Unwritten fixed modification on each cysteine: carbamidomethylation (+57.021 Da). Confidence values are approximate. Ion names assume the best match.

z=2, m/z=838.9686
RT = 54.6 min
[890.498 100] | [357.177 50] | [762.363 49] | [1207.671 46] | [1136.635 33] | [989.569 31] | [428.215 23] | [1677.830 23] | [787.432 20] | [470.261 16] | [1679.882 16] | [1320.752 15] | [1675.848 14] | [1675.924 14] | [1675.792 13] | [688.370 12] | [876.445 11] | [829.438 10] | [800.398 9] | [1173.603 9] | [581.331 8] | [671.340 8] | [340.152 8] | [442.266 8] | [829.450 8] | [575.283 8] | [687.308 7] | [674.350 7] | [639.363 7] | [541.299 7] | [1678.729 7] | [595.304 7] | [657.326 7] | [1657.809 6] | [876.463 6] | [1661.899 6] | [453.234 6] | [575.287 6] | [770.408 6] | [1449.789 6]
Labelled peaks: {"595.304": "y5", "890.498": "y8 +PVV", "989.569": "y9 +V", "1136.635": "y10 +F", "1207.671": "y11 +A", "1320.752": "y12 +I", "1449.789": "y13 +E", "357.177": "b3 +INE", "470.261": "b4 +I", "541.299": "b5 +A", "688.370": "b6 +F", "787.432": "b7 +V", "340.152": "b3-NH3", "453.234": "b4-NH3", "671.340": "b6-NH3", "770.408": "b7-NH3", "442.266": "a4", "428.215": "internal NEIA", "581.331": "internal PVVGEV"}
Putative IDs:
#1 INEIAFVPVVGEVYK 0.99
Chemical formula: C80H125N17O22
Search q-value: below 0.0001
Organism: Chryseobacterium nematophagum
Residues the ladder does not order: I1-N2, P8-V10, G11-K15

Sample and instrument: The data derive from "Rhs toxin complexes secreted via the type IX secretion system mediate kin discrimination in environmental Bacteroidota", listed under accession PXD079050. The sample is from Chryseobacterium nematophagum. Cleavage enzyme: trypsin. For these measurements the instrument was timsTOF HT.